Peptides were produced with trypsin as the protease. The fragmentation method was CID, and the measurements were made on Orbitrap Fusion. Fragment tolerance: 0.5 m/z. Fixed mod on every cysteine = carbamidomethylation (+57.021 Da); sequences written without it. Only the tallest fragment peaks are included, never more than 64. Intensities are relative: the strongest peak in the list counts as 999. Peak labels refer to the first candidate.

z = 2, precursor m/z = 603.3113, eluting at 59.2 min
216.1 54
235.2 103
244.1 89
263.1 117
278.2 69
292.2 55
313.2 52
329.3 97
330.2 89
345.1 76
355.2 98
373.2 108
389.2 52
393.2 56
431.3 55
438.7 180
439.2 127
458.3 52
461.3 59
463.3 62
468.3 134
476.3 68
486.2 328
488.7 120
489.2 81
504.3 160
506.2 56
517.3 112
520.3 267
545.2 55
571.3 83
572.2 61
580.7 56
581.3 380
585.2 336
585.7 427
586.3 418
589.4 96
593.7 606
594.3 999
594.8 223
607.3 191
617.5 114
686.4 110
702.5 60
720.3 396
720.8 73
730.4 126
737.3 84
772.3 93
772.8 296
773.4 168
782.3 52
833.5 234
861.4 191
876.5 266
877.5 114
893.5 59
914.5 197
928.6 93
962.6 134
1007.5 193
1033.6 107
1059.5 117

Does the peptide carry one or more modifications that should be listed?
None.

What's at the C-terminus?
K, lysine.

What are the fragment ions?
216.1 = a3, 244.1 = b3, 278.2 = y2, 345.1 = a4, 355.2 = b4-H2O, 373.2 = b4, 389.2 = y3-NH3, 458.3 = a5, 468.3 = b5-H2O, 486.2 = b5, 517.3 = y9 2+, 520.3 = y4, 581.3 = b6-H2O, 594.3 = prec-H2O 2+, 607.3 = y5, 686.4 = b7, 702.5 = y6-H2O, 720.3 = y6, 782.3 = b8-H2O, 833.5 = y7, 928.6 = b9, 962.6 = y8, 1033.6 = y9, 1059.5 = b10

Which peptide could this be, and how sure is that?
TAAELISNQMK
Match probability: 99%

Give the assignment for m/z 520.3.
Identity of m/z 520.3: y4 - the last 4 residues (NQMK), charge 1+.